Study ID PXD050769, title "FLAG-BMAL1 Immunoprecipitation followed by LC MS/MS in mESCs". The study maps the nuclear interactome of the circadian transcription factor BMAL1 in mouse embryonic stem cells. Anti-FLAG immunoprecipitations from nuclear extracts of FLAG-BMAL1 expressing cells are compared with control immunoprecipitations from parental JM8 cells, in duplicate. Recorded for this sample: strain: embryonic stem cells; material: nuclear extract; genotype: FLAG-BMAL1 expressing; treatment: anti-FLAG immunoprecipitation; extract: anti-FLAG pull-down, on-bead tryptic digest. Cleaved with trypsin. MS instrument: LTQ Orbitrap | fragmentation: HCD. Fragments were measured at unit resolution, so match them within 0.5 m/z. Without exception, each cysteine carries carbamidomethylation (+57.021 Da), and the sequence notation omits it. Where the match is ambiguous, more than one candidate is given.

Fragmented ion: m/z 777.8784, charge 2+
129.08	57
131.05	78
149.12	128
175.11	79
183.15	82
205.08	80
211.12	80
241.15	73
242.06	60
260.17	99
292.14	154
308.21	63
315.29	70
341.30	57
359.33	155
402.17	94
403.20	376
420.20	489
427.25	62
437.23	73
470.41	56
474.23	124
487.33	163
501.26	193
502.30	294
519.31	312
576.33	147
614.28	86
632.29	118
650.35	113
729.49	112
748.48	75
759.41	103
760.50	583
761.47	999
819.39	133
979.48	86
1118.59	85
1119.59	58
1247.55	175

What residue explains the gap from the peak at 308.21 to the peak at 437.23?
The two peaks differ by 129.02; this matches glutamate (E), residue mass 129.04.

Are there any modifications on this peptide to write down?
Modifications to report: none.

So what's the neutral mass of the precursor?
1553.742 Da [(m/z − 1.00728) × 2].

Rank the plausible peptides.
PPIEGNQAGDTAASAR - confident

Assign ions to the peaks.
  1247.55 y13
  576.33 y6
  819.39 y9
  474.23 y10(2+)
  729.49 y15(2+)
  979.48 b10
  1118.59 y12
  175.11 y1
  748.48 y8
  437.23 b4
  315.29 y3-18
  308.21 b3
  1119.59 y12 13C

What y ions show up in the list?
y1, y6, y8, y9, y10, y12, y13 and y15.

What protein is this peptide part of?
Protein SON (Son, Q9QX47), residues 39 to 54.